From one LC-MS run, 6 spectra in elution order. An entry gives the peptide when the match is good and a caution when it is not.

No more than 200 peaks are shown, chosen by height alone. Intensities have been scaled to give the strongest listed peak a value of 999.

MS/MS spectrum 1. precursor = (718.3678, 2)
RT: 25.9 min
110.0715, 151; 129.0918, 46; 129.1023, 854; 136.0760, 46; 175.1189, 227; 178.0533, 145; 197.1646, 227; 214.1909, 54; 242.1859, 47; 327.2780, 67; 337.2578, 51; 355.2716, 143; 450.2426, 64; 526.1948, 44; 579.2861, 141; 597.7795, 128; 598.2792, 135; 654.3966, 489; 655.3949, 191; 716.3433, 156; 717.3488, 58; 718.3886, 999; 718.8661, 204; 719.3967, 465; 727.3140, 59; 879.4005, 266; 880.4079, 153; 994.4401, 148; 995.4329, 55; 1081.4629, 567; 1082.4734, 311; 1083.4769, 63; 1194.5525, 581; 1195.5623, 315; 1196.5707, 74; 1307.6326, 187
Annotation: 175.1189 [y1 +R], 450.2426 [y3 +QF], 579.2861 [y4 +Q[Deamidated]], 716.3433 [y5 +H], 879.4005 [y6 +Y], 994.4401 [y7 +D], 1081.4629 [y8 +S], 1194.5525 [y9 +I], 597.7795 [y9²⁺], 1307.6326 [y10 +I], 242.1859 [b2 +KI], 355.2716 [b3 +I], 337.2578 [b3-H2O], 214.1909 [a2], 327.2780 [a3], 110.0715 [immonium H], 136.0760 [immonium Y], 598.2792 [y9²⁺ iso1], 717.3488 [y5 iso1], 880.4079 [y6 iso1], 1082.4734 [y8 iso1], 1083.4769 [y8 iso2], 1195.5623 [y9 iso1], 1196.5707 [y9 iso2]
Interpretation: KIISDYHQ[Deamidated]QFR
Probability: 95%
Other possibilities: KIISDYHQQ[Deamidated]FR - 5%
Positional isomers that this scan does not fully resolve.
Mass error: -3.1 ppm
Matched intensity: 52%
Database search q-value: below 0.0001
Protein match: Apolipoprotein B-100 (APOB, P04114)
Location: 4486-4496

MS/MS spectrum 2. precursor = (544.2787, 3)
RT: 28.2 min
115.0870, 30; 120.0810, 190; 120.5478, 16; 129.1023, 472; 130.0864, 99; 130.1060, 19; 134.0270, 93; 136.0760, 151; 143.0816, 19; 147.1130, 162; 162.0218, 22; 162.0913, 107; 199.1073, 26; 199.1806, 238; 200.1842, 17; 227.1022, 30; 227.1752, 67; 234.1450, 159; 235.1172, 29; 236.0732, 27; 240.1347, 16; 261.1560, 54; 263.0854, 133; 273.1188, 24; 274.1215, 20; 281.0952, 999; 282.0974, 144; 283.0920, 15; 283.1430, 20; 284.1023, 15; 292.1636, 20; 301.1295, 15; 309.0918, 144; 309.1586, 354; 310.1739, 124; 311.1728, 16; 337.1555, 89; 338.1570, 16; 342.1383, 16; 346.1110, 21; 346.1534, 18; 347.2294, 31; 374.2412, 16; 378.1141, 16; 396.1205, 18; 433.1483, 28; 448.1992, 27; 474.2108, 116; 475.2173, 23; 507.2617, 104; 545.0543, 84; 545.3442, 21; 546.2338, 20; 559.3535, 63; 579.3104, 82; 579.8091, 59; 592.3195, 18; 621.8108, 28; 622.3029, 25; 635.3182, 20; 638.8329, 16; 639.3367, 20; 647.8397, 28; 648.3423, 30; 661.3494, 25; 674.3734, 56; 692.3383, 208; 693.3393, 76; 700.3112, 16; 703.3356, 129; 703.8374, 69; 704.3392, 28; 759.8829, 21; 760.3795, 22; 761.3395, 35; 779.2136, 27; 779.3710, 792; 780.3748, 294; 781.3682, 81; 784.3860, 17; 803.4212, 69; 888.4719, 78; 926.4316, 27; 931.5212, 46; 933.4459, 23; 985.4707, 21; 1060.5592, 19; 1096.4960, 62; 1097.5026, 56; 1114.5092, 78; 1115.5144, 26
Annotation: 147.1130 [y1 +K], 261.1560 [y2 +N], 374.2412 [y3 +L], 559.3535 [y5 +GK], 674.3734 [y6 +D], 803.4212 [y7 +E], 931.5212 [y8 +K], 1060.5592 [y9 +E], 579.3104 [y10²⁺ +P], 647.8397 [y11²⁺ +H], 337.1555 [b2 +[Delta:H(2)C(2)]-FY], 474.2108 [b3 +H], 700.3112 [b5 +PE], 129.1023 [y1-H2O], 130.0864 [y1-NH3], 638.8329 [y11-H2O²⁺], 639.3367 [y11-NH3²⁺], 309.1586 [a2], 120.0810 [immonium F], 136.0760 [immonium Y], 130.1060 [y1-H2O iso1], 338.1570 [b2 iso1], 475.2173 [b3 iso1], 579.8091 [y10²⁺ iso1], 648.3423 [y11²⁺ iso1]
Interpretation: [Delta:H(2)C(2)]-FYHPEKEDGKLNK
Probability: 85%
Mass error: -0.5 ppm
Matched intensity: 30%
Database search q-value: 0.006
Protein match: Complement C3 (C3, P01024)
Location: 1492-1504

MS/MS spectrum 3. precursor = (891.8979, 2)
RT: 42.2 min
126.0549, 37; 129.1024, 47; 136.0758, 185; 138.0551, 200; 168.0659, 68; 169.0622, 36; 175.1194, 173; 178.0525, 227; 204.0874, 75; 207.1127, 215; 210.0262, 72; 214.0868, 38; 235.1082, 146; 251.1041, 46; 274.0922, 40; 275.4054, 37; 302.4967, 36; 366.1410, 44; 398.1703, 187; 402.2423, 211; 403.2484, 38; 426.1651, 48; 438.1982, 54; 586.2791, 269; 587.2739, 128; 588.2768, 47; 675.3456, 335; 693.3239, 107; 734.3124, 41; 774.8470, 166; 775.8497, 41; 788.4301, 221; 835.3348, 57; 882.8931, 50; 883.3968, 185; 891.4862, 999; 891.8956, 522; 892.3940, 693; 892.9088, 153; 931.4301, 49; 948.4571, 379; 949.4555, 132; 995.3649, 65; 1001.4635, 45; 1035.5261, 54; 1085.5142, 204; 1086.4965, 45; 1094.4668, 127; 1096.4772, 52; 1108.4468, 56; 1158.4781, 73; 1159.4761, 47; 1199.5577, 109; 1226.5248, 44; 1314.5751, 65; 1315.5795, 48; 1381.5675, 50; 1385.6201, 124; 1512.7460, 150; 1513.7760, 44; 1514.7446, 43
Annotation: 175.1194 [y1 +R], 402.2423 [y3 +LN], 675.3456 [y6 +GTD], 788.4301 [y7 +I], 948.4571 [y8 +C[Carbamidomethyl]], 1085.5142 [y9 +H], 1199.5577 [y10 +N], 1314.5751 [y11 +N[Deamidated]], 1385.6201 [y12 +A], 693.3239 [y12²⁺], 774.8470 [y13²⁺ +Y], 235.1082 [b2 +SF], 398.1703 [b3 +Y], 835.3348 [b7], 995.3649 [b8 +C[Carbamidomethyl]], 1108.4468 [b9 +I], 1381.5675 [b12 +GTD], 931.4301 [y8-NH3], 207.1127 [a2], 882.8931 [precursor-H2O²⁺], 883.3968 [precursor-NH3²⁺], 891.8956 [precursor²⁺], 136.0758 [immonium Y], 403.2484 [y3 iso1], 892.3940 [precursor²⁺ iso1], 949.4555 [y8 iso1], 1315.5795 [y11 iso1]
Interpretation: SFYAN[Deamidated]NHC[Carbamidomethyl]IGTDLNR
Probability: 95%
Mass error: +1.2 ppm
Matched intensity: 58%
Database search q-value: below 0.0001
Protein match: Carboxypeptidase B2 (CPB2, Q96IY4)
Location: 243-257

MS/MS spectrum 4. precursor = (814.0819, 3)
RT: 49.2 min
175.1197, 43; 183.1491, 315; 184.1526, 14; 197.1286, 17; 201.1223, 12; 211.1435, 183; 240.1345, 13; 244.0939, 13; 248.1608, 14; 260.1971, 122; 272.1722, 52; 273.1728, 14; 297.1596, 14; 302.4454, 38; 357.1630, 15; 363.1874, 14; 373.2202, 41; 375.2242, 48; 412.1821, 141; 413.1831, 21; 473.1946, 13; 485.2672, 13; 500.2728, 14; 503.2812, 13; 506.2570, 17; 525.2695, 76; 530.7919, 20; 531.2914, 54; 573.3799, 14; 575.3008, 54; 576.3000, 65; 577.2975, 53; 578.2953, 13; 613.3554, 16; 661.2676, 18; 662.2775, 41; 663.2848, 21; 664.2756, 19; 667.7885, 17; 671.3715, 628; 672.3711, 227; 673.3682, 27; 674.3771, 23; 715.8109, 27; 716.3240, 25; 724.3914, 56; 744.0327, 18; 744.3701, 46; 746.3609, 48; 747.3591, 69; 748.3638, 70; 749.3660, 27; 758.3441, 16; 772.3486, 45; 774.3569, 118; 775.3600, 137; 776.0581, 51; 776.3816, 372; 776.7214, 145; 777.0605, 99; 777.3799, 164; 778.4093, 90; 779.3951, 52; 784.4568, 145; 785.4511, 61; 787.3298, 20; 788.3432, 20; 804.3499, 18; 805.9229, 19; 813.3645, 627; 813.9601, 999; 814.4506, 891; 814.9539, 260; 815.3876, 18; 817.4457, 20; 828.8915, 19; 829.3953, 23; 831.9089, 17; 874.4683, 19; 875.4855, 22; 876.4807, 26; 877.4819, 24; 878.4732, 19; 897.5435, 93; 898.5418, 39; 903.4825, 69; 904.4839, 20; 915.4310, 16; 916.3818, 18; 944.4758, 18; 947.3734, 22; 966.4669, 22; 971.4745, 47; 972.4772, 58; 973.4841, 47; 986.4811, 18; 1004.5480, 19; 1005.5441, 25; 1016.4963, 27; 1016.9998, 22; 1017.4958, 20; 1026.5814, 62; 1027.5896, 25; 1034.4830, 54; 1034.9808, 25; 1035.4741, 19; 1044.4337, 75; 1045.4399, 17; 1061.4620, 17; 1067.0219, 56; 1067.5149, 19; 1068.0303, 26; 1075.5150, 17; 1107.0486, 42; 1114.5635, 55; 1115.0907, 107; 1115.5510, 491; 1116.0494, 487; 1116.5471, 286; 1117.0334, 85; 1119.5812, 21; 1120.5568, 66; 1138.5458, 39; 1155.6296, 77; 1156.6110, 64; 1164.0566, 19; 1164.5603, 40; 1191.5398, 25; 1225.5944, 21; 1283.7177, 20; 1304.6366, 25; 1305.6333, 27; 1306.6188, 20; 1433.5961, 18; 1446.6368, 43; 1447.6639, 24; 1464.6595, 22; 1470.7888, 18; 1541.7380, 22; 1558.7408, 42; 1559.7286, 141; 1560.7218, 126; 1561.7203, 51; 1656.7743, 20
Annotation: 260.1971 [y2 +IK], 375.2242 [y3 +D], 503.2812 [y4 +Q], 671.3715 [y6 +PA], 784.4568 [y7 +L], 897.5435 [y8 +L], 1026.5814 [y9 +E], 1155.6296 [y10 +E], 1283.7177 [y11 +K], 1016.4963 [y17²⁺], 1067.0219 [y18²⁺ +T], 1115.5510 [y19²⁺ +P], 744.0327 [y19³⁺], 776.3816 [y20³⁺ +P], 211.1435 [b2 +LP], 772.3486 [b13²⁺], 1656.7743 [b14 +L], 828.8915 [b14²⁺], 485.2672 [y4-H2O], 1138.5458 [b20-H2O²⁺], 183.1491 [a2], 244.0939 [internal QD], 412.1821 [internal PAQD], 500.2728 [internal KEEL], 525.2695 [internal PAQDI], 184.1526 [a2 iso1], 413.1831 [internal PAQD iso1], 672.3711 [y6 iso1], 673.3682 [y6 iso2], 674.3771 [y6 iso3], 744.3701 [y19³⁺ iso1], 776.7214 [y20³⁺ iso1], 777.0605 [y20³⁺ iso2], 829.3953 [b14²⁺ iso1], 898.5418 [y8 iso1], 1016.9998 [y17²⁺ iso1], 1017.4958 [y17²⁺ iso2], 1027.5896 [y9 iso1], 1067.5149 [y18²⁺ iso1], 1116.0494 [y19²⁺ iso1], 1116.5471 [y19²⁺ iso2]
Interpretation: LPPTTTC[Carbamidomethyl]Q[Deamidated]Q[Deamidated]QKEELLPAQDIK
Probability: 35%
Other possibilities: LPPTTTC[Carbamidomethyl]Q[Deamidated]QQ[Deamidated]KEELLPAQDIK - 30%; LPPTTTC[Carbamidomethyl]QQ[Deamidated]Q[Deamidated]KEELLPAQDIK - 30%
Positional isomers that this scan does not fully resolve.
Protein match: Complement factor B (CFB, P00751)
Location: 609-629

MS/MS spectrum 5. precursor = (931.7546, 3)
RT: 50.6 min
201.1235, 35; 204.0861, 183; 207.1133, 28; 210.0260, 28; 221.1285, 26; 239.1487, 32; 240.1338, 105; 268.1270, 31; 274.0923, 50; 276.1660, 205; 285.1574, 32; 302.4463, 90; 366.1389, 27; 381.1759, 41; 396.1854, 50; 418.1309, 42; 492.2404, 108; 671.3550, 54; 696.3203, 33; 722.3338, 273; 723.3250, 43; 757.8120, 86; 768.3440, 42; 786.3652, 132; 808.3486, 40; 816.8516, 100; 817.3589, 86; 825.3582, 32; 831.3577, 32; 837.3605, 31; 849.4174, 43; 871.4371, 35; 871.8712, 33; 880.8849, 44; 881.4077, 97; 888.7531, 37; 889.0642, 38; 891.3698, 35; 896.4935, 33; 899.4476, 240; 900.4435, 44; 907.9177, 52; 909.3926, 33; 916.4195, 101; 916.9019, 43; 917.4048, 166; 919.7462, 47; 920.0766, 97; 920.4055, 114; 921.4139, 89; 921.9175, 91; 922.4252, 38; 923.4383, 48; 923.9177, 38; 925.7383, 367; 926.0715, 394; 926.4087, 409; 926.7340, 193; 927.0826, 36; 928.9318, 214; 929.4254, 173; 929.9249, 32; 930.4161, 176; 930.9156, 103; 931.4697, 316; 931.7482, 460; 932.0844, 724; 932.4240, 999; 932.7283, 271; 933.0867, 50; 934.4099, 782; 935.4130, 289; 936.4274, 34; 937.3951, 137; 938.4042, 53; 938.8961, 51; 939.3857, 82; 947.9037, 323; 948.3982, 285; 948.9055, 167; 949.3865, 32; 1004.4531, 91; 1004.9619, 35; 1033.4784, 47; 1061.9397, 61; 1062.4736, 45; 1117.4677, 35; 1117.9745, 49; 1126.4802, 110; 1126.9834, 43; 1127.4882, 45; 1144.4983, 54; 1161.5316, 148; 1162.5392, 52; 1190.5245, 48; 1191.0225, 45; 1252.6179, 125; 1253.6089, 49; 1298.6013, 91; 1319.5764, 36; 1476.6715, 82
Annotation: 276.1660 [y2 +TR], 492.2404 [y4 +SE], 722.3338 [y6 +TE], 837.3605 [y7 +D], 934.4099 [y8 +P], 1033.4784 [y9 +V], 1161.5316 [y10 +Q], 757.8120 [y13²⁺ +LSD[Cation:K]], 947.9037 [y17²⁺], 1004.4531 [y18²⁺ +I], 1061.9397 [y19²⁺ +D], 1126.4802 [y20²⁺ +E], 1190.5245 [y21²⁺ +K], 786.3652 [b7], 899.4476 [b8 +I], 816.8516 [b15²⁺], 880.8849 [b16²⁺ +Q], 1144.4983 [y10-NH3], 939.3857 [y17-NH3²⁺], 1117.4677 [y20-H2O²⁺], 268.1270 [b3-H2O], 396.1854 [b4-H2O], 768.3440 [b7-H2O], 808.3486 [b15-NH3²⁺], 871.8712 [b16-H2O²⁺], 925.7383 [precursor-H2O³⁺], 931.7482 [precursor³⁺], 201.1235 [internal LS], 285.1574 [internal GVQ], 381.1759 [internal PPAD], 817.3589 [b15²⁺ iso1], 900.4435 [b8 iso1], 926.0715 [precursor-H2O³⁺ iso1], 926.4087 [precursor-H2O³⁺ iso2], 932.0844 [precursor³⁺ iso1], 932.4240 [precursor³⁺ iso2], 935.4130 [y8 iso1], 948.3982 [y17²⁺ iso1], 948.9055 [y17²⁺ iso2], 1004.9619 [y18²⁺ iso1], 1117.9745 [y20-H2O²⁺ iso1], 1126.9834 [y20²⁺ iso1], 1127.4882 [y20²⁺ iso2], 1162.5392 [y10 iso1], 1191.0225 [y21²⁺ iso1]
Interpretation: EGVQKEDIPPADLSDQVPDTESETR, carrying a potassium ion in place of a proton (+37.956 Da) at an undetermined site
Probability: 90%
Protein match: Complement C3 (C3, P01024)
Location: 955-979

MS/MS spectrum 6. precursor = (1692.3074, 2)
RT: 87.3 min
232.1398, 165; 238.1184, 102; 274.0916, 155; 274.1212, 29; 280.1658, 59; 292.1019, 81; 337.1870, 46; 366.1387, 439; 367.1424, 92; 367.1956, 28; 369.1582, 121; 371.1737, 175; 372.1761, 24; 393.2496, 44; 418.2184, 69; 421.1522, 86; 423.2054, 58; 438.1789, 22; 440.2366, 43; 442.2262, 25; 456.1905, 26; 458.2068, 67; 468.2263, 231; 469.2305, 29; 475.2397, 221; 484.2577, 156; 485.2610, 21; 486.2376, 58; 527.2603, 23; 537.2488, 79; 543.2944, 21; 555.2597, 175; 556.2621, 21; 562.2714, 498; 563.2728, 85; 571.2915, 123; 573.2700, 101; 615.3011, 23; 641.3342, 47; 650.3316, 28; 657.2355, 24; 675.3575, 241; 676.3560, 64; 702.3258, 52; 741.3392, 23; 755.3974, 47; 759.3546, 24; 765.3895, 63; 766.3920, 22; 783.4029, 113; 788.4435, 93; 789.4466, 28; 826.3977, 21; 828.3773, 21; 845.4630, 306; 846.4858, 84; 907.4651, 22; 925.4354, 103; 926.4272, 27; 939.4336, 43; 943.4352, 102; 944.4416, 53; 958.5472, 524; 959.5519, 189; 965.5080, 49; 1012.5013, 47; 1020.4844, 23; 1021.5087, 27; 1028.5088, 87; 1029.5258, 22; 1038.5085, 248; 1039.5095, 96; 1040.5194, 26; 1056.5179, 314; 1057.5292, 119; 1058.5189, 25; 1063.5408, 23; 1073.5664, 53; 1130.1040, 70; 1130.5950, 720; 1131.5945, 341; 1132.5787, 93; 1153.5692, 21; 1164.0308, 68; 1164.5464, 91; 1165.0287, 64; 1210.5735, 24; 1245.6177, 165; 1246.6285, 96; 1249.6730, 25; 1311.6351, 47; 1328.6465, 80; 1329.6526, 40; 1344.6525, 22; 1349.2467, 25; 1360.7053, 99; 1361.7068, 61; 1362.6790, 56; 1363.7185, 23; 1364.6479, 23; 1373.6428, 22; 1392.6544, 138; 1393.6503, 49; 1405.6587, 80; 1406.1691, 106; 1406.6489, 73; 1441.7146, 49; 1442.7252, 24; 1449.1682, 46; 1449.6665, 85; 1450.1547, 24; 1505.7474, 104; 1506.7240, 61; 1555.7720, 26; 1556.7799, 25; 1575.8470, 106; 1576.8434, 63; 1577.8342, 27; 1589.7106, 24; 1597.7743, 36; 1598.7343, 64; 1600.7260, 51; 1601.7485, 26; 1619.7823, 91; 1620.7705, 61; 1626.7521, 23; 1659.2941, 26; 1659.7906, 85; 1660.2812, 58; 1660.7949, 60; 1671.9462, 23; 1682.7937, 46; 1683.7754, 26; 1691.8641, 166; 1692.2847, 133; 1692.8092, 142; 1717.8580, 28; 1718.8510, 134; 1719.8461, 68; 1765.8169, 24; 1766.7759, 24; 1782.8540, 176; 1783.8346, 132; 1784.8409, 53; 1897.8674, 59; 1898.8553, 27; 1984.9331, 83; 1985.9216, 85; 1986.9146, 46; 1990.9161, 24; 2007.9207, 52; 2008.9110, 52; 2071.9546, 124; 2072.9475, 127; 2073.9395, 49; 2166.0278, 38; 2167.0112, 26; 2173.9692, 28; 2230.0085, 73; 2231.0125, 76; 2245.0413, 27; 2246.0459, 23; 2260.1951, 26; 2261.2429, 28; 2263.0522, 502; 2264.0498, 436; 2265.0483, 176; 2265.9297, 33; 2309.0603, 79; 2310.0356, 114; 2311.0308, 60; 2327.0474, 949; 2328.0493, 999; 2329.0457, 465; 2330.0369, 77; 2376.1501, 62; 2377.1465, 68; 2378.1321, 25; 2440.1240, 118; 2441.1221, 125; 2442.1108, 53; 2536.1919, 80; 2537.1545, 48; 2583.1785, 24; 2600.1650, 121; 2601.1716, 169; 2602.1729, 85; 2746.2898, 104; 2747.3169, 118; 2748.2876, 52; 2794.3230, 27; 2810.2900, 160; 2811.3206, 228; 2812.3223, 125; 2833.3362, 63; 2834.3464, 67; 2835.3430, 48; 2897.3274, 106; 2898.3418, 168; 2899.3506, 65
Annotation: 232.1398 [y2 +GR], 418.2184 [y3 +W], 475.2397 [y4 +G], 562.2714 [y5 +S], 675.3575 [y6 +I], 788.4435 [y7 +L], 845.4630 [y8 +G], 958.5472 [y9 +L], 1073.5664 [y10 +D], 1130.5950 [y11 +G], 1245.6177 [y12 +D], 1392.6544 [y13 +M[Oxidation]], 1505.7474 [y14 +L], 1619.7823 [y15 +N], 1782.8540 [y16 +Y], 1897.8674 [y17 +D], 1984.9331 [y18 +S], 2071.9546 [y19 +S], 2230.0085 [y21 +GT], 2327.0474 [y22 +P], 1164.0308 [y22²⁺], 2440.1240 [y23 +L], 2600.1650 [y24 +C[Carbamidomethyl]], 2810.2900 [y26 +PI], 1405.6587 [y26²⁺], 2897.3274 [y27 +S], 1449.1682 [y27²⁺], 1597.7743 [y30²⁺ +PTV], 486.2376 [b5], 573.2700 [b6 +S], 783.4029 [b8 +PI], 943.4352 [b9 +C[Carbamidomethyl]], 1056.5179 [b10 +L], 1153.5692 [b11 +P], 1210.5735 [b12 +G], 1311.6351 [b13 +T], 1600.7260 [b16 +SSD], 1990.9161 [b19 +YNL], 2310.0356 [b22 +M[Oxidation]DG], 458.2068 [y4-NH3], 1555.7720 [y15-CH4SO], 1601.7485 [y15-H2O], 1718.8510 [y16-CH4SO], 1765.8169 [y16-NH3], 2263.0522 [y22-CH4SO], 2309.0603 [y22-H2O], 2376.1501 [y23-CH4SO], 2583.1785 [y24-NH3], 2746.2898 [y26-CH4SO], 2833.3362 [y27-CH4SO], 369.1582 [b4-H2O], 468.2263 [b5-H2O], 555.2597 [b6-H2O], 765.3895 [b8-H2O], 925.4354 [b9-H2O], 1038.5085 [b10-H2O], 1659.7906 [precursor-CH4SO²⁺], 1682.7937 [precursor-H2O²⁺], 274.1212 [internal IC[Carbamidomethyl]], 371.1737 [internal PIC[Carbamidomethyl]], 484.2577 [internal PIC[Carbamidomethyl]L], 372.1761 [internal PIC[Carbamidomethyl] iso1], 469.2305 [b5-H2O iso1], 485.2610 [internal PIC[Carbamidomethyl]L iso1], 556.2621 [b6-H2O iso1], 563.2728 [y5 iso1], 676.3560 [y6 iso1], 766.3920 [b8-H2O iso1], 789.4466 [y7 iso1], 944.4416 [b9 iso1], 959.5519 [y9 iso1], 1039.5095 [b10-H2O iso1], 1040.5194 [b10-H2O iso2], 1057.5292 [b10 iso1], 1131.5945 [y11 iso1], 1246.6285 [y12 iso1], 1393.6503 [y13 iso1], 1406.1691 [y26²⁺ iso1], 1449.6665 [y27²⁺ iso1], 1556.7799 [y15-CH4SO iso1], 1660.2812 [precursor-CH4SO²⁺ iso1], 1660.7949 [precursor-CH4SO²⁺ iso2], 1719.8461 [y16-CH4SO iso1], 1898.8553 [y17 iso1], 1985.9216 [y18 iso1], 1986.9146 [y18 iso2], 2072.9475 [y19 iso1], 2073.9395 [y19 iso2], 2231.0125 [y21 iso1], 2264.0498 [y22-CH4SO iso1], 2265.0483 [y22-CH4SO iso2], 2311.0308 [b22 iso1], 2328.0493 [y22 iso1], 2329.0457 [y22 iso2], 2330.0369 [y22 iso3], 2377.1465 [y23-CH4SO iso1], 2378.1321 [y23-CH4SO iso2], 2441.1221 [y23 iso1], 2442.1108 [y23 iso2], 2601.1716 [y24 iso1], 2602.1729 [y24 iso2], 2834.3464 [y27-CH4SO iso1], 2835.3430 [y27-CH4SO iso2], 2898.3418 [y27 iso1], 2899.3506 [y27 iso2]
Interpretation: MGPTVSPIC[Carbamidomethyl]LPGTSSDYNLM[Oxidation]DGDLGLISGWGR via the M+1 peak
Probability: 90%
Matched intensity: 72%
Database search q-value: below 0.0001
Protein match: Complement C1s subcomponent (C1S, P09871)
Location: 541-572

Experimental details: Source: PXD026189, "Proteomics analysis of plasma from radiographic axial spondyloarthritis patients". The specimen is from Homo sapiens. Sample details: material: depleted plasma; treatment: adalimumab; clinical group: axial spondyloarthritis, non-responder. The proteins had been digested by trypsin. The data come from Q Exactive HF.